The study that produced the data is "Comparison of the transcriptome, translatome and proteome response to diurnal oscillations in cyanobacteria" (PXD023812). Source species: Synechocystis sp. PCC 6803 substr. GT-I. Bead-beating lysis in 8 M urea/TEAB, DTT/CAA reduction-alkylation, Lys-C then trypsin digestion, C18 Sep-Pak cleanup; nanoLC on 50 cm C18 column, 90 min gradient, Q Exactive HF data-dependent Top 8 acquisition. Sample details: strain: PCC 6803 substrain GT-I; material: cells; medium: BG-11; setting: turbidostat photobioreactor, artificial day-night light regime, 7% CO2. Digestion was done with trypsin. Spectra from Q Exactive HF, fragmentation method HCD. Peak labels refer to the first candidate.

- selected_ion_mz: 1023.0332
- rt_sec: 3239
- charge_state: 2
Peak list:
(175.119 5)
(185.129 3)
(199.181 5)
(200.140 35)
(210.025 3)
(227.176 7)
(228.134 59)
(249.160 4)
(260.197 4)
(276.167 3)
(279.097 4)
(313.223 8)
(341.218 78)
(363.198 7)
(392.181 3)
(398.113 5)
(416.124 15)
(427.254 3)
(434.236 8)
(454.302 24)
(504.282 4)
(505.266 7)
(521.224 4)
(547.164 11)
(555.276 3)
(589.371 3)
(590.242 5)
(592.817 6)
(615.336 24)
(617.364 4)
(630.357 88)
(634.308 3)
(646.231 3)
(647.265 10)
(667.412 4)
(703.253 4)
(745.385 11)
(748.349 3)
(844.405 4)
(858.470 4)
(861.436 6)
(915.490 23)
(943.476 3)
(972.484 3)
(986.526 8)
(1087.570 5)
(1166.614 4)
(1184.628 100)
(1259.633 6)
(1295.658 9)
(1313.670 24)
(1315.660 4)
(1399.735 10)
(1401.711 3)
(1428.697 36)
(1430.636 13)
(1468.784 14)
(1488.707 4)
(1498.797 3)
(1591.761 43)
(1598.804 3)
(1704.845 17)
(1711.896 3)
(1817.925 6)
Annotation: 175.119 = y1, 199.181 = internal IL-28, 200.140 = a2, 227.176 = internal IL, 228.134 = b2, 276.167 = y2, 279.097 = internal YD, 313.223 = a3, 341.218 = b3, 363.198 = y3, 392.181 = internal LYD, 434.236 = y4, 454.302 = b4, 505.266 = internal LLYD, 521.224 = internal LYDE, 555.276 = internal PTAGLD, 589.371 = a5, 592.817 = y12^2, 617.364 = b5, 630.357 = y6, 745.385 = y7, 844.405 = b7-17, 858.470 = y8, 861.436 = b7, 915.490 = y9, 986.526 = y10, 1087.570 = y11, 1166.614 = y12-18, 1184.628 = y12, 1295.658 = y13-18, 1313.670 = y13, 1428.697 = y14, 1591.761 = y15, 1704.845 = y16, 1817.925 = y17
ID: NILLYDEPTAGLDPVASTR - near certain, 99%
Elemental formula: C90H145N23O31
Precursor mass error: +2.0 ppm
Cleavages seen: 16 of 18
Protein: ABC transporter (sll1041, P72734)
Location: 169-187
Residues whose order the peaks leave open: N1-I2, P14-V15